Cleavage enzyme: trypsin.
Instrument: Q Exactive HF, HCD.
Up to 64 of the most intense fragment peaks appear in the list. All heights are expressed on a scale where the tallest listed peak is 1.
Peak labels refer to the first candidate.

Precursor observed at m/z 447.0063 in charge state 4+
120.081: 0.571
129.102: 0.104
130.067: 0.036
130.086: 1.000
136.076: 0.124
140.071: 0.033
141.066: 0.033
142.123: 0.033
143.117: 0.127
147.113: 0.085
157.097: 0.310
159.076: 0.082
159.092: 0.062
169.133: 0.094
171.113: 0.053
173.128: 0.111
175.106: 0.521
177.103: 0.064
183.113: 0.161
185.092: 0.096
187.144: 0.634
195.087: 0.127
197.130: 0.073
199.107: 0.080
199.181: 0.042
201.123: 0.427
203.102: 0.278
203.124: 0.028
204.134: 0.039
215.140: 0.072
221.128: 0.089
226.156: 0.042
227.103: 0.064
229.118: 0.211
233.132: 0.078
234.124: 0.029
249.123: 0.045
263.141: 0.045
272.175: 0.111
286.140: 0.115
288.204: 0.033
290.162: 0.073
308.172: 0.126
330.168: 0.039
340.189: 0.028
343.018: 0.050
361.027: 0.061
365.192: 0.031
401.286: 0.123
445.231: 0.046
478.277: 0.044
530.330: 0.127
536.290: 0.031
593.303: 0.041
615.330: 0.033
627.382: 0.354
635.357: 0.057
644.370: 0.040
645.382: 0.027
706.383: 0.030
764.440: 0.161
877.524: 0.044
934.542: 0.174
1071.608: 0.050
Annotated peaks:
  175.106 a2
  185.092 b2-H2O
  203.102 b2
  286.140 internal DLG
  288.204 y2
  308.172 internal GIH
  330.168 internal TID
  340.189 internal PEL
  365.192 internal GIHG
  401.286 y3
  445.231 internal HGLH
  530.330 y4
  627.382 y5
  764.440 y6
  877.524 y7
  934.542 y8
  1071.608 y9
Peptide: TTIDLGIHGLHPELIR 99%
Formula: C80H133N23O23; Calculated mass: 1783.9945 Da; Intensity explained: 29%; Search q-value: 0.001; Order taken from the database: I3-I7, I15-R16